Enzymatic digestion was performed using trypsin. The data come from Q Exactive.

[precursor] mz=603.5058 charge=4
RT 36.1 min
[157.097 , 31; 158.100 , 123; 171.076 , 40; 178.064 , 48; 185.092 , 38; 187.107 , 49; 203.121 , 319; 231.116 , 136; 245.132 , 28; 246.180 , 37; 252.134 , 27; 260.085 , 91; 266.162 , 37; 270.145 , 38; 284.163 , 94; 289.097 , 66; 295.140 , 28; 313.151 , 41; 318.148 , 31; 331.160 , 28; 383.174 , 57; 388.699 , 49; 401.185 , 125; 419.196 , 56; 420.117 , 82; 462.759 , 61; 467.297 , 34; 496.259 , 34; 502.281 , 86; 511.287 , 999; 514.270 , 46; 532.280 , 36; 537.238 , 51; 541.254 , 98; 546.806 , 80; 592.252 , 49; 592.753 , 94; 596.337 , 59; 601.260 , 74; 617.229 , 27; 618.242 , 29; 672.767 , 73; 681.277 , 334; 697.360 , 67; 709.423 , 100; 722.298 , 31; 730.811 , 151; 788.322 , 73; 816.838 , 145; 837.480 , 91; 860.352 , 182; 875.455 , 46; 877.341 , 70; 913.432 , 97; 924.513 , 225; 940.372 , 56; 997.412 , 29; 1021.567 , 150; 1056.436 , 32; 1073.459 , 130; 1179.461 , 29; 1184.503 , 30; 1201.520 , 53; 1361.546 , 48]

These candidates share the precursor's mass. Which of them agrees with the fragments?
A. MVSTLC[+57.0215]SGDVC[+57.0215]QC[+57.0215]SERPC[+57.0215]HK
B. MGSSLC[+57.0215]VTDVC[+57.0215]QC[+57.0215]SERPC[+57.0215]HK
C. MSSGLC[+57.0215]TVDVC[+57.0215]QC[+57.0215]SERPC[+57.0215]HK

A, peptide MVSTLC[+57.0215]SGDVC[+57.0215]QC[+57.0215]SERPC[+57.0215]HK. b and y ions that find a matching peak: 18 for A, 12 for B and 12 for C.

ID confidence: 0.99
Ions assigned: int. VS = 187.107, a(2) = 203.121, b(2) = 231.116, int. SGD = 260.085, y(2)-H2O = 266.162, int. C[+57.0215]Q = 289.097, b(3) = 318.148, b(4) = 419.196, int. C[+57.0215]SGD = 420.117, b(5)-H2O = 514.270, b(5) = 532.280, y(8)++ = 537.238, y(4) = 541.254, y(9)-H2O++ = 592.252, y(9)-NH3++ = 592.753, y(9)++ = 601.260, y(10)-NH3++ = 672.767, y(10)++ = 681.277, y(5) = 697.360, y(11)-NH3++ = 722.298, y(11)++ = 730.811, y(12)++ = 788.322, y(13)++ = 816.838, y(14)++ = 860.352, y(7) = 913.432, y(15)++ = 940.372, y(8)-NH3 = 1056.436, y(8) = 1073.459, y(9) = 1201.520, y(10) = 1361.546